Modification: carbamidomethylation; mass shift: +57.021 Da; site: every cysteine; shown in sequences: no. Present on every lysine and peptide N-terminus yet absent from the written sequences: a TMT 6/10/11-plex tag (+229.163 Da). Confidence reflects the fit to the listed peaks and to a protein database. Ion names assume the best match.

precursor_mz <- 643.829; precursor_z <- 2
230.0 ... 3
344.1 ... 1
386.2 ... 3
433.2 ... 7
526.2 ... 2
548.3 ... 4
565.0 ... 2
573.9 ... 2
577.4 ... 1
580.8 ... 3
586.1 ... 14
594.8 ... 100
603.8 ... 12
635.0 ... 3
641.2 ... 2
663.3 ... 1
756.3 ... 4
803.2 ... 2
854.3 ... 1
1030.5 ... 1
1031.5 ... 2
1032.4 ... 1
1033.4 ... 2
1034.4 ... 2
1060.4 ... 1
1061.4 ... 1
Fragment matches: prec-H3PO4 2+ (594.8) | y2 (433.2) | y3 (548.3) | b5-H3PO4 (756.3) | prec-H2O 2+ (635.0) | b1 (386.2) | b4-H3PO4 (641.2) | b3-H3PO4 (526.2) | b5 (854.3)
Sequences that fit:
1. RAS(ph)DDGK (near certain, 99%)
Modifications: phosphorylation on S3; Formula: C44[13C]8H90N13[15N]2O20P; Explained intensity: 71%; Backbone bonds with an ion: 3 of 6; Protein match: RAF proto-oncogene serine/threonine-protein kinase (RAF1, P04049); Taxon: Homo sapiens

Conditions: This sample is of Homo sapiens origin. Experimental condition: material: liver biopsy; clinical group: chronic hepatitis C virus infection; treatment: before and after direct-acting antiviral therapy mixed in TMT plex. Instrument | Orbitrap Fusion. Fragment m/z values are accurate only to about 0.5.